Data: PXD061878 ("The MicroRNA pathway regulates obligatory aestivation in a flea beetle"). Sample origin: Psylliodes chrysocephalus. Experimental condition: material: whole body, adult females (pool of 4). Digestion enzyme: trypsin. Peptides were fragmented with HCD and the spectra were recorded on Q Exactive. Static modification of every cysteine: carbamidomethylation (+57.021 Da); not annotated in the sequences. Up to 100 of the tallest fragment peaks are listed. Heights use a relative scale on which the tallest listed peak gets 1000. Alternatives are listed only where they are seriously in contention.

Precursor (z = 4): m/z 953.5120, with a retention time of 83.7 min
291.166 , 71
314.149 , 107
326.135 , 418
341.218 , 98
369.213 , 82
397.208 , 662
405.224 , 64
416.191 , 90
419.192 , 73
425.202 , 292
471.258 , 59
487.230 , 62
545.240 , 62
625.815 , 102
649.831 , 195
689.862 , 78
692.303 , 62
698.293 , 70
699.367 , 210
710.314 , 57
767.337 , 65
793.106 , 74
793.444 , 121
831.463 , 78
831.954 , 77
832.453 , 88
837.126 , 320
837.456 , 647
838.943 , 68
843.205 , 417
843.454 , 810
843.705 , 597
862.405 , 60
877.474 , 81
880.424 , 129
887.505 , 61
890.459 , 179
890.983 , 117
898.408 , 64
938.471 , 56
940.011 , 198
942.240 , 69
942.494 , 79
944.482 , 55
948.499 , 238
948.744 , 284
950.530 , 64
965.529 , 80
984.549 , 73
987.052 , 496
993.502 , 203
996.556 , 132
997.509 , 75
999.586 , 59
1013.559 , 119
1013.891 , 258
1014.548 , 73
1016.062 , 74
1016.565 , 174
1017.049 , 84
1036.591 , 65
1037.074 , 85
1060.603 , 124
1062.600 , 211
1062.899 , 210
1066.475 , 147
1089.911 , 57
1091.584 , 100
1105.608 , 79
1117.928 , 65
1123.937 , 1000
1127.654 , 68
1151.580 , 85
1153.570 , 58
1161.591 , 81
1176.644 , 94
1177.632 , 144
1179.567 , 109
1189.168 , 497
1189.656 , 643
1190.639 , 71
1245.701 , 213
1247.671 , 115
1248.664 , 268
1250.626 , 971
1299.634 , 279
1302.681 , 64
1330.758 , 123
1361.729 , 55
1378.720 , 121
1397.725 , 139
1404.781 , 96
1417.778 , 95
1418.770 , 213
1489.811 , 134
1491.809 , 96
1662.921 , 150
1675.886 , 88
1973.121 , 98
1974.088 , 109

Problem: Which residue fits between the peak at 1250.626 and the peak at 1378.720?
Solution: Gap of 128.094 observed, consistent with residue mass 128.095 for lysine (K).

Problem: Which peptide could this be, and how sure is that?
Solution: QVDVPSFSGSFGILPAHVPTLAVLKPGVVTVYEDSGK
Match confidence: high, 99%

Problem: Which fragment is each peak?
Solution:
- 291.17: y3
- 326.14: b3-NH3
- 405.22: internal PAHV
- 419.19: internal PSFS
- 425.20: b4-NH3
- 625.82: y12^2
- 689.86: y13^2
- 698.29: y6
- 793.11: y23^3
- 793.44: y23^3 13C
- 831.46: y16^2
- 887.51: y26^3
- 898.41: y8
- 965.53: y28^3
- 984.55: y29^3
- 987.05: y19^2
- 1013.56: y30^3
- 1013.89: y30^3 13C
- 1036.59: y20^2
- 1091.58: y32^3
- 1123.94: y33^3
- 1153.57: y11
- 1189.17: y23^2
- 1245.70: y24^2
- 1250.63: y12
- 1330.76: y26^2
- 1378.72: y13
- 1491.81: y14
- 1973.12: y19

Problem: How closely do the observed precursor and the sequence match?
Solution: The theoretical m/z is 953.5134, which gives an error of -1.4 ppm.

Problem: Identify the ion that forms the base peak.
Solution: m/z 1123.937 is due to y33^3, that is, the last 33 residues (PSFSGSFGILPAHVPTLAVLKPGVVTVYEDSGK), charge 3+.

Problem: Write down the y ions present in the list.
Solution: y3, y6, y8, y11, y12, y13, y14, y16, y19, y20, y23, y24, y26, y28, y29, y30, y32 and y33.